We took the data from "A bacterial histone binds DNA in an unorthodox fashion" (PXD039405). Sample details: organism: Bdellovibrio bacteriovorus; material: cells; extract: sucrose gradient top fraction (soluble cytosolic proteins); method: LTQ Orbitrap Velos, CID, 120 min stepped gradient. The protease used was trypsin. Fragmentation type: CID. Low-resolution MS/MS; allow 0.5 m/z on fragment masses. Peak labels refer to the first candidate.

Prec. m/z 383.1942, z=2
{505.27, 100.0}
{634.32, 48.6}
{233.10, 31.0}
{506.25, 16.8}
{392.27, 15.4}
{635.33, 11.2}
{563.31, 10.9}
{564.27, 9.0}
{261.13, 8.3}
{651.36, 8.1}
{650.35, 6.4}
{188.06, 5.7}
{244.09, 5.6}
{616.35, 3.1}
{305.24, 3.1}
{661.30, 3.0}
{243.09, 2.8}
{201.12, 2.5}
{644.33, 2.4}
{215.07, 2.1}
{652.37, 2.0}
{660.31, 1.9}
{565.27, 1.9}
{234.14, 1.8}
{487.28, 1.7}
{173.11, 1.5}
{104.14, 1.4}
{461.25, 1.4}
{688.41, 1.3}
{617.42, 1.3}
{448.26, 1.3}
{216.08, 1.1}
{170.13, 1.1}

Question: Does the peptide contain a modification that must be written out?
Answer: None.

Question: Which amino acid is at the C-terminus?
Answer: Lysine, i.e. K.

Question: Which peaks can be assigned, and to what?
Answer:
233.10  a2
243.09  b2-H2O
261.13  b2
305.24  y3
392.27  y4
461.25  b4
505.27  y5
506.25  y5 isotope
616.35  y6-H2O
634.32  y6
635.33  y6 isotope

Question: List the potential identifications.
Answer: MELSGTK (0.99)

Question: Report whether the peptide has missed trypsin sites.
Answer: There are none.